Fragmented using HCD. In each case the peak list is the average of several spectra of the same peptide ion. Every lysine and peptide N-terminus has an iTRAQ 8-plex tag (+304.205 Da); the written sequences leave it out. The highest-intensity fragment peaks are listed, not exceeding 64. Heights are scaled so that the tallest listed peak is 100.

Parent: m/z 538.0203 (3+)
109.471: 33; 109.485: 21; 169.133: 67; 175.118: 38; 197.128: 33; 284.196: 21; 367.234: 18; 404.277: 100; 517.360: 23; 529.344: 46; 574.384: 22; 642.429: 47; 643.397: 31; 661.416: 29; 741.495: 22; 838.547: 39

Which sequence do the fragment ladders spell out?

The precursor at m/z 538.0203, charge 3+, has a neutral mass of 1611.039 Da.

The y-ion series, read from the C-terminus, with a start of 19.018 (water plus a proton):
y1 175.118: +156.100 = R
y(n) 529.344: +354.226 = unidentified residues
y(n) 642.429: +113.085 = L/I
y(n) 741.495: +99.066 = V
y(n) 838.547: +97.052 = P
End of the y ladder to MH+: 773.50 = unidentified residues

The b ions, taken from the N-terminus, build up from a proton (1.007):
b1 404.277: +403.270 = V with the terminal +304.21
b2 517.360: +113.083 = L/I
b3 574.384: +57.024 = G
b4 661.416: +87.032 = S

Across the two ladders, b 661.416 to the complement of y 838.547: 113.09 = L/I

Partial sequence: VLGSLPVL(354.226 Da)R. L is written for L/I.

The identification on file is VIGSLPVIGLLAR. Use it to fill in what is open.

Gap 354.226 -> GLLA (354.227)
Its calculated mass is 1611.039 Da, and the precursor gives 1611.039.

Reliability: almost certain
Fragment annotation: 175.12 = y1 | 529.34 = y5 | 642.43 = y6 | 741.50 = y7 | 838.55 = y8 | 404.28 = b1 | 517.36 = b2 | 574.38 = b3 | 661.42 = b4 | 169.13 = internal PV-CO | 197.13 = internal PV | 284.20 = internal IGL | 367.23 = internal PVIG